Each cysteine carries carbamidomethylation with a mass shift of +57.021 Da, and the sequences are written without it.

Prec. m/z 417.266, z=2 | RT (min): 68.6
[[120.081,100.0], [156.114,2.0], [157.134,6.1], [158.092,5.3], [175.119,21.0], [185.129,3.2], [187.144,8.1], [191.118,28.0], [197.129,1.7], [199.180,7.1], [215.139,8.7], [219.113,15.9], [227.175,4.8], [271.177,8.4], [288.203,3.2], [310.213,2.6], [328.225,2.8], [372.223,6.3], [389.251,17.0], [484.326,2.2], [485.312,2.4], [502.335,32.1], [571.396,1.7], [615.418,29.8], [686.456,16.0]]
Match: FAIITLR (prob. 0.99)
Modified residues: none | Chemical formula: C40H68N10O9 | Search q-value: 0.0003 | Measured neutral mass: 832.517 Da | Residues whose order the peaks leave open: none
Annotated peaks:
[[120.081,100.0] "F immonium", [156.114,2.0] "?", [157.134,6.1] "AI-CO internal", [158.092,5.3] "y1-NH3", [175.119,21.0] "y1", [185.129,3.2] "AI internal", [187.144,8.1] "IT-CO internal", [191.118,28.0] "a2", [197.129,1.7] "IT-H2O internal", [199.180,7.1] "II-CO internal", [215.139,8.7] "IT internal", [219.113,15.9] "b2", [227.175,4.8] "II internal", [271.177,8.4] "y2-NH3", [288.203,3.2] "y2", [310.213,2.6] "IIT-H2O internal", [328.225,2.8] "IIT internal", [372.223,6.3] "y3-NH3", [389.251,17.0] "y3", [484.326,2.2] "y4-H2O", [485.312,2.4] "y4-NH3", [502.335,32.1] "y4", [571.396,1.7] "?", [615.418,29.8] "y5", [686.456,16.0] "y6"]

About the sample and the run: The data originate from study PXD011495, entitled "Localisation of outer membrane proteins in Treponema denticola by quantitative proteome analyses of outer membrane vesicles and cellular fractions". organism=Treponema denticola ATCC 35405. Recorded for this sample: strain: ATCC 35405. Protein cleavage by trypsin. Instrument for these spectra: Q Exactive.